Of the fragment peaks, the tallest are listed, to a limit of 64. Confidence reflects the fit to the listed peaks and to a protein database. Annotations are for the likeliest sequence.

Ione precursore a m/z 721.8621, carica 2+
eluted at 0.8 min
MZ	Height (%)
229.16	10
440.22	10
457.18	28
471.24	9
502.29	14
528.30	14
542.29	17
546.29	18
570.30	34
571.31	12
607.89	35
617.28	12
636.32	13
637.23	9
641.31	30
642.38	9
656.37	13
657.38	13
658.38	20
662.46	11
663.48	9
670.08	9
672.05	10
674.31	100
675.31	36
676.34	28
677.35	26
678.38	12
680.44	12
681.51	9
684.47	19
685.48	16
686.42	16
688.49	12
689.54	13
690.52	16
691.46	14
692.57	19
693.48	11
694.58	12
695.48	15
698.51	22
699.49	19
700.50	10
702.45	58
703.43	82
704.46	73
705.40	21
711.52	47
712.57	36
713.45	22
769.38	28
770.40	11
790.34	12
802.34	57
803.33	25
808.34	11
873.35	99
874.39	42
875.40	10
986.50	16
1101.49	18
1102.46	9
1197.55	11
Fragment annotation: y5 = 502.29; y6 +D = 617.28; y7 +G = 674.31; y8 +Q = 802.34; y9 +A = 873.35; y10 +I = 986.50; y11 +D = 1101.49; y12^2 +I = 607.89; b2 +VE = 229.16; b4 +ID = 457.18; b5 +I = 570.30; b6 +A = 641.31; b7 +Q = 769.38; b12 = 1197.55; b8-18 = 808.34; a5 = 542.29; b5 iso1 = 571.31; b6 iso1 = 642.38; y7 iso1 = 675.31; b7 iso1 = 770.40; y8 iso1 = 803.33; y9 iso1 = 874.39; y11 iso1 = 1102.46
Candidates:
#1 VEIDIAQGDNAAAR: 0.99
Modifications: none; Chemical formula: C59H99N19O23; Calculated mass: 1441.7161 Da; Mass error: -4.5 ppm; Bond coverage: 9 of 13; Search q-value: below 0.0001; Precursor neutral mass: 1441.710 Da

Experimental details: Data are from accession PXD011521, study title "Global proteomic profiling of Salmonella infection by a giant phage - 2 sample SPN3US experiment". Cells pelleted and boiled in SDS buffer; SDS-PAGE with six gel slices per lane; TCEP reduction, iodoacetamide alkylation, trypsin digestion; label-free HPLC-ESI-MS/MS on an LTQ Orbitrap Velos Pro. The digest was prepared with trypsin. The instrument was LTQ Orbitrap Velos. The fragment scans are low resolution (about ±0.5 m/z).